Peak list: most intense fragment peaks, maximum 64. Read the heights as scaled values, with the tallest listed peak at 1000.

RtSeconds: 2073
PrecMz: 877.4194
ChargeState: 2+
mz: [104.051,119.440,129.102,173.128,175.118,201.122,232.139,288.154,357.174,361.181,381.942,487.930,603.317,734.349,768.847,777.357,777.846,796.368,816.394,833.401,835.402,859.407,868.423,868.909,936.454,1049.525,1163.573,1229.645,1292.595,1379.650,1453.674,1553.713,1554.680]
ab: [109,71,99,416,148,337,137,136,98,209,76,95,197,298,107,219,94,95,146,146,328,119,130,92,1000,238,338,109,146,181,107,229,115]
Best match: SISSSENITTMK[+114.0429]EGR
Chance of being right: 0.99
Modified residues: a diglycine remnant of ubiquitin on K12; Calculated mass: 1752.8312 Da; Share of listed intensity explained: 78%; Backbone bonds with an ion: 12 of 14; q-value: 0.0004; Order taken from the database: S1-I2, S5-E6
Peaks accounted for:
175.12 y_1
232.14 y_2
361.18 y_3
603.32 y_4
734.35 y_5
835.40 y_6
936.45 y_7
1049.53 y_8
1163.57 y_9
1379.65 y_11
1553.71 y_13
777.36 y_13(2+)
201.12 b_2
288.15 b_3
768.85 y_13-NH3(2+)
357.17 b_4-H2O
173.13 a_2
868.42 prec-H2O(2+)
868.91 prec-NH3(2+)
104.05 Imm-M

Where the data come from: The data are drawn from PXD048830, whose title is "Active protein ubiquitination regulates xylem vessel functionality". Material from Arabidopsis thaliana was analysed. Sample conditions: material: seedling; treatment: dexamethasone (DEX); dose: 10 uM; time: 6 h; medium: Murashige and Skoog medium; extract: ubiquitin remnant (K-ε-GG) peptide immunoprecipitation. Digestion enzyme: trypsin. Measured on Q Exactive Plus (HCD).